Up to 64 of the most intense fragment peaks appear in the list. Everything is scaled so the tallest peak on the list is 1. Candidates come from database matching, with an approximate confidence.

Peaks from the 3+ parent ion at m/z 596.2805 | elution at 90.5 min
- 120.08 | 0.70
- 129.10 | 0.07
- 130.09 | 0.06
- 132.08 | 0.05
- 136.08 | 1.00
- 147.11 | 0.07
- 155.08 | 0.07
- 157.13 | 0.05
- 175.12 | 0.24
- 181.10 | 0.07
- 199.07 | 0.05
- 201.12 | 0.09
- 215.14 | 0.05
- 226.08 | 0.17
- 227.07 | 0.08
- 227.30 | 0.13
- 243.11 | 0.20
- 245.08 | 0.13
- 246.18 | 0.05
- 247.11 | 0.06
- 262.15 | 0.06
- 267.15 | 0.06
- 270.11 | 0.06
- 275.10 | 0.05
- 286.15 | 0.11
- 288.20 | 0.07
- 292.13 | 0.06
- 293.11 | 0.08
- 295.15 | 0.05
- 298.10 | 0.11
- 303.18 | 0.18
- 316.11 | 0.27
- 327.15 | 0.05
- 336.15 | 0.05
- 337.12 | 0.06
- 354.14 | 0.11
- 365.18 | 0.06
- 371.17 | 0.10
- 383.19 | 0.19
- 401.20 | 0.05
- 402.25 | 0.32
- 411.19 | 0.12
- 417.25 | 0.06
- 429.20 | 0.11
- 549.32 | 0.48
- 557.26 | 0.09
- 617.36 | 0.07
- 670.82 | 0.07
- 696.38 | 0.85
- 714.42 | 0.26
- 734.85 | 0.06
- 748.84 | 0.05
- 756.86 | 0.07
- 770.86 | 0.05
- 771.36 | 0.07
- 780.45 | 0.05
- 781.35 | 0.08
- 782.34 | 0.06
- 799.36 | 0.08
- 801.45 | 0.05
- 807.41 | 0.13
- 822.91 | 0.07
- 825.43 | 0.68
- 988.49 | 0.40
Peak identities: y1 = 175.12 | y2 = 303.18 | y3 = 402.25 | y4 = 549.32 | y5 = 696.38 | y6 = 825.43 | y7 = 988.49 | b2 = 245.08 | b3 = 316.11 | b4 = 429.20 | b5 = 557.26 | b7 = 799.36 | y2-NH3 = 286.15 | y6-H2O = 807.41 | y10-H2O++ = 670.82 | b2-H2O = 227.07 | b3-H2O = 298.10 | b4-H2O = 411.19 | b7-H2O = 781.35 | b7-NH3 = 782.34 | a4 = 401.20 | a7 = 771.36 | int. QN = 243.11 | int. FF-CO = 267.15 | int. YE-H2O = 275.10 | int. QY = 292.13 | int. YE = 293.11 | int. FF = 295.15 | int. QNQ = 371.17 | imm(F) = 120.08 | imm(Y) = 136.08
First choice: EDAIQNQYEFFVQR
Confidence in the match: high
Modifications: none
Monoisotopic mass: 1785.8322 Da
Precursor mass error: -7.0 ppm
Matched intensity: 73%
Bonds covered: 11 of 13
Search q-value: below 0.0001
From protein: Two-on-two hemoglobin-3 (GLB3, Q67XG0)
Residues: 65-78

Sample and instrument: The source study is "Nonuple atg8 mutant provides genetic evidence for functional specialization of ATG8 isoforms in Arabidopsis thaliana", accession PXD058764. Sample origin: Arabidopsis thaliana. Experimental condition: strain: Col-0; material: seedlings, 7-day-old; extract: streptavidin pull-down of biotinylated proteins, on-bead trypsin digest. Digestion enzyme: trypsin. MS instrument: Orbitrap Exploris 480 | fragmentation: HCD.